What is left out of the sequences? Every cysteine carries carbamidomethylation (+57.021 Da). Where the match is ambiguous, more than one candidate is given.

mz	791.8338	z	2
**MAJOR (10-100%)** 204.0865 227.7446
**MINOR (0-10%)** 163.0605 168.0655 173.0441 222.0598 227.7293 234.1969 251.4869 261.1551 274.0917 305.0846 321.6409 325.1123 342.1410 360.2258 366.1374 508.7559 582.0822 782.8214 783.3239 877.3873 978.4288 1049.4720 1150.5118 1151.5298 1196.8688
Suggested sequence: TGNCTATDQNCVNK [strong, 90%]
Modifications: only the fixed ones
Chemical formula: C59H99N21O26S2
Mass error: +1.2 ppm
Intensity explained: 16%
Observed mass: 1581.653 Da
Residues whose order the peaks leave open: T1-C4, D8-C11, N13-K14
Assigned peaks: 261.1551 is y2 +NK, 360.2258 is y3 +V, 877.3873 is y7, 978.4288 is y8 +T, 1049.4720 is y9 +A, 1150.5118 is y10 +T, 782.8214 is precursor-H2O++, 783.3239 is precursor-NH3++

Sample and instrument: Proteolysis was carried out with trypsin. Fragmentation used: HCD.